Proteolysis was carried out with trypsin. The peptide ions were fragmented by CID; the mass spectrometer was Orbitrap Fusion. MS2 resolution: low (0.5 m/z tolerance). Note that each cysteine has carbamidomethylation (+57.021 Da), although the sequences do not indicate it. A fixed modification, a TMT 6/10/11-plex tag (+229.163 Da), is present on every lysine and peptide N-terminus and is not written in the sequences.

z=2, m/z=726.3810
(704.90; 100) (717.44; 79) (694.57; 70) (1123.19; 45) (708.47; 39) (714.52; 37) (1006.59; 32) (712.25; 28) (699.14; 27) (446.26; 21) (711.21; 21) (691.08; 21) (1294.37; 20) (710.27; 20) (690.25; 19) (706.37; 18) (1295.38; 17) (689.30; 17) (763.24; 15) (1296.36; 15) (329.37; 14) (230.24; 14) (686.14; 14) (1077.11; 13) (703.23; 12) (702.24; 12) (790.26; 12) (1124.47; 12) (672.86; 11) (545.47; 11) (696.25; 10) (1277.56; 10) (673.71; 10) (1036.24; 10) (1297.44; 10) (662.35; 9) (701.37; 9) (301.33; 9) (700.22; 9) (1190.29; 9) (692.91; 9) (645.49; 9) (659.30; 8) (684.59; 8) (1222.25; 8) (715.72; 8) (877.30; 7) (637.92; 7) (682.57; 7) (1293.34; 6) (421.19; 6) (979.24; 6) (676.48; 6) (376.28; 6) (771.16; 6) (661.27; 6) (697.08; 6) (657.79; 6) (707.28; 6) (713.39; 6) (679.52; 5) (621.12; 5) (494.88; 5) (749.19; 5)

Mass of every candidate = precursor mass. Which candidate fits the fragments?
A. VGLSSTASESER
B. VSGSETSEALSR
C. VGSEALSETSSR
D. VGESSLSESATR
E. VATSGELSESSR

Best fit: B
b and y ions matched to peaks: 4 for A, 14 for B, 6 for C, 5 for D and 5 for E.

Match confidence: 99%
Interpreted peaks: a1 (301.33), b1 (329.37), y4 (446.26), a5 (661.27), y6 (662.35), b5 (689.30), parent-18(2+) (717.44), y7 (763.24), b6 (790.26), b7 (877.30), y9 (979.24), b8 (1006.59), y10 (1036.24), y11 (1123.19), b11 (1277.56)